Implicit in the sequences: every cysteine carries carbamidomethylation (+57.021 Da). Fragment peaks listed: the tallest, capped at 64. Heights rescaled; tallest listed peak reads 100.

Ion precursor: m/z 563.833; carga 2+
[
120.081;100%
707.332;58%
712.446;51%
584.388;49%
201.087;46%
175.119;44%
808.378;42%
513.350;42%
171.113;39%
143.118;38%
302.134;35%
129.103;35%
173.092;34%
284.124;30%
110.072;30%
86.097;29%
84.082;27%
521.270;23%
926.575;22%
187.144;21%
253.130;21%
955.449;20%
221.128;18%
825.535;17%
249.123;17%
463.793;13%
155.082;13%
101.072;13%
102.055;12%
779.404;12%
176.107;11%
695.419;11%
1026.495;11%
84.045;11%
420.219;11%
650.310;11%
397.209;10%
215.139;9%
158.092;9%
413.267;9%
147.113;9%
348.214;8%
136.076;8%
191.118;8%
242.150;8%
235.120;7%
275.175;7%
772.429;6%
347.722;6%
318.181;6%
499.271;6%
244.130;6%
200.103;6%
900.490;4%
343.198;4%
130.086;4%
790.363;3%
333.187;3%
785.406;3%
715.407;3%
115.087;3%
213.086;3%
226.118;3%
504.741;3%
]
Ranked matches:
1. AETLQAPLKR (prob. 0.99)
Theoretical neutral mass: 1125.6506 Da | Explained intensity: 45% | Backbone bonds with an ion: 6 of 9 | Protein: Conserved domain protein (MXAN_1732, Q1DBJ1) | Stretches of unproven order: A1-E2, P7-K9
Matched peaks: {"712.446": "y6", "584.388": "y5", "201.087": "b2", "175.119": "y1", "513.350": "y4", "302.134": "b3", "173.092": "a2", "284.124": "b3-H2O", "86.097": "L/I immonium", "84.082": "K-NH3 immonium", "926.575": "y8", "825.535": "y7", "463.793": "y8^2", "101.072": "Q immonium", "102.055": "E immonium", "695.419": "y6-NH3", "84.045": "E-H2O immonium", "397.209": "b4-H2O", "158.092": "y1-NH3", "413.267": "y7^2", "348.214": "y6-NH3^2", "343.198": "int(TLQ)"}
Probable co-eluting peptide: VAFTGETSTGR [z=2] - b2 171.113, b3 318.181, y3 333.187, y4 420.219, y5 521.270, y6 650.310, y7 707.332, y8 808.378, y9 955.449

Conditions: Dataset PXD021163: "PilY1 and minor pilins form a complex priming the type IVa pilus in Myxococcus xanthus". Sample: Myxococcus xanthus DK 1622. Experimental condition: strain: DK1622 derivative. The digest was prepared with trypsin. Instrument: Q Exactive.